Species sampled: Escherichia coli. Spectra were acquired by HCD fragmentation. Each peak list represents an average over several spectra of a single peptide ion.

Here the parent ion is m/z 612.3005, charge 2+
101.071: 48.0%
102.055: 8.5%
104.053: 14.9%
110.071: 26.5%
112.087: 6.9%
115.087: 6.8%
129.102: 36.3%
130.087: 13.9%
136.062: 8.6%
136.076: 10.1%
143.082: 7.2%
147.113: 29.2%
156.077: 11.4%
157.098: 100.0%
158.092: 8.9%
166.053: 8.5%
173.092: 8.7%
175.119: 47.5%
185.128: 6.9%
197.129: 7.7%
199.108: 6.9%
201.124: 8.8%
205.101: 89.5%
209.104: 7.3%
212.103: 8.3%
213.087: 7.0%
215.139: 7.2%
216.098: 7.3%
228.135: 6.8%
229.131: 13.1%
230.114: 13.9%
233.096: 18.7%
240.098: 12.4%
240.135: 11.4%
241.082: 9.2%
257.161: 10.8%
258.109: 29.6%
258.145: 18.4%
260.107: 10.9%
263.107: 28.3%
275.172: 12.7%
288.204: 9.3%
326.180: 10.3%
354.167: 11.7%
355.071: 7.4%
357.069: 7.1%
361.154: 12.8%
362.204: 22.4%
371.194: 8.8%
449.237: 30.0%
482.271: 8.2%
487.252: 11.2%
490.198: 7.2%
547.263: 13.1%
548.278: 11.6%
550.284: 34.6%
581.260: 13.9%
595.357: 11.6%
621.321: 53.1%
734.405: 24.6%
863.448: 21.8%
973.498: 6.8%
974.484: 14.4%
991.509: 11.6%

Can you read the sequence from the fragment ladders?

Precursor m/z 612.3005 at 2+ works out to 1222.586 Da neutral mass.

y series, C-terminal residue first, counted from water plus a proton (19.018):
y1 147.113: +128.095 = K
y2 275.172: +128.059 = Q
y3 362.204: +87.032 = S
y4 449.237: +87.033 = S
y5 550.284: +101.047 = T
y6 621.321: +71.037 = A
y7 734.405: +113.084 = L/I
y8 863.448: +129.043 = E
y9 991.509: +128.061 = Q
Spacing between the final y ion and MH+: 232.08 = tentatively M + T, order unknown

b ions, from the N-terminus, starting at a proton (1.007):
b2 233.096: +232.089 = tentatively M + T, order unknown
b3 361.154: +128.058 = Q
b4 490.198: +129.044 = E

These steps get as far as (232.089 Da)QELATSSQK, leaving the gaps open. Any L could be I.

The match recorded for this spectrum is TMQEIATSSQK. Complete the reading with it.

232.089 = TM (calculated 232.088)
Its calculated mass is 1222.586 Da, and the precursor gives 1222.586.

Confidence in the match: 0.99
Peak labels: {"y(1)": 147.113, "y(2)": 275.172, "y(3)": 362.204, "y(4)": 449.237, "y(5)": 550.284, "y(6)": 621.321, "y(7)": 734.405, "y(8)": 863.448, "y(9)": 991.509, "b(2)": 233.096, "b(3)": 361.154, "b(4)": 490.198, "y(1)-H2O": 129.102, "y(1)-NH3": 130.087, "y(2)-H2O": 257.161, "y(2)-NH3": 258.145, "y(9)-H2O": 973.498, "y(9)-NH3": 974.484, "y(9)-H2O++": 487.252, "a(2)": 205.101, "AT internal": 173.092, "IA internal": 185.128, "SQ internal": 216.098, "QE-CO internal": 230.114, "QE-H2O internal": 240.098, "QE internal": 258.109, "MQ internal": 260.107, "QEI internal": 371.194, "Q immonium": 101.071, "E immonium": 102.055, "M immonium": 104.053}